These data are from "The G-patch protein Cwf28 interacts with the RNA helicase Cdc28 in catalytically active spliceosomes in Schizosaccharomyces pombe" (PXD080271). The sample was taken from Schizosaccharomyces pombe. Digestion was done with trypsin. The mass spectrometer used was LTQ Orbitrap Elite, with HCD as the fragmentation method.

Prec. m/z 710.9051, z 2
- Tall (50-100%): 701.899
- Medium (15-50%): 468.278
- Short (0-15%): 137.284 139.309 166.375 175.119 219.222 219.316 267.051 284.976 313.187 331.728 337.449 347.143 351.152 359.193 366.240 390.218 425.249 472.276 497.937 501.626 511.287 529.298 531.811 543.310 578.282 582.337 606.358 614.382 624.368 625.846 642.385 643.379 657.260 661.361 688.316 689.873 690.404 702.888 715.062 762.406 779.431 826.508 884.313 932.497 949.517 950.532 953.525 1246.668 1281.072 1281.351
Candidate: VASTIGIPVDHRR
Confidence: confident, 99%
Calculated mass: 1419.7946 Da
Cleavages seen: 9 of 12
From protein: Large ribosomal subunit protein eL13 (rpl13, O74175)
Location: 89-101
Organism: Schizosaccharomyces pombe
Residues whose order the peaks leave open: P8-D10, H11-R12
Peak identities:
  175.119 y1
  359.193 b4
  390.218 y6^2+
  468.278 y3
  472.276 b5
  511.287 b6-18
  529.298 b6
  531.811 y9^2+
  582.337 y10^2+
  614.382 a7
  624.368 b7-18
  625.846 y11^2+
  642.385 b7
  661.361 y12^2+
  701.899 precursor-18^2+
  762.406 y6-17
  779.431 y6
  932.497 y8-17
  949.517 y8
  953.525 b10
  1246.668 b12